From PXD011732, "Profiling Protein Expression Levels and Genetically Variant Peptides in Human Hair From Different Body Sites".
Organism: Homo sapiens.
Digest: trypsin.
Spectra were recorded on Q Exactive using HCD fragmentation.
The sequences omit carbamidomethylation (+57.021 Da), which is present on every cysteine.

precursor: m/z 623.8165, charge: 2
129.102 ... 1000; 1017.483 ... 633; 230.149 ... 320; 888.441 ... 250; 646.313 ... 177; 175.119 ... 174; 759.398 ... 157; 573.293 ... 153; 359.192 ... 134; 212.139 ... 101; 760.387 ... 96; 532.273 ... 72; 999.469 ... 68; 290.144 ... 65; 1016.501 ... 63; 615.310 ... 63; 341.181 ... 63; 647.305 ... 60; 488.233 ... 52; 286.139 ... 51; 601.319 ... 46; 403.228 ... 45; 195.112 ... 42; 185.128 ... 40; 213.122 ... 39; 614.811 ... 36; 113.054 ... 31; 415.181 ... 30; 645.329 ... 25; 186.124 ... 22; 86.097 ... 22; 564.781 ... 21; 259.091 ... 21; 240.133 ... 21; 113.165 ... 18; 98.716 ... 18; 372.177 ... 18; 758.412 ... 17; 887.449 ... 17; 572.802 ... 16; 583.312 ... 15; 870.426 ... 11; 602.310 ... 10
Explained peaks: 1017.483 y8 | 230.149 b2 | 888.441 y7 | 646.313 y5 | 175.119 y1 | 759.398 y6 | 573.293 y9++ | 359.192 b3 | 212.139 b2-H2O | 532.273 y4 | 999.469 y8-H2O | 290.144 y2 | 341.181 b3-H2O | 488.233 b4 | 601.319 b5 | 403.228 y3 | 213.122 b2-NH3 | 614.811 precursor-H2O++ | 86.097 imm(L/I) | 564.781 y9-NH3++ | 259.091 EE internal | 372.177 EEI internal | 583.312 b5-H2O | 870.426 y7-H2O
Best candidate: TKEEINELN(deam)R
ID confidence: almost certain
Formula: C51H87N15O21; Monoisotopic mass: 1245.6201 Da; Cleavages seen: 9 of 9; Stretches of unproven order: none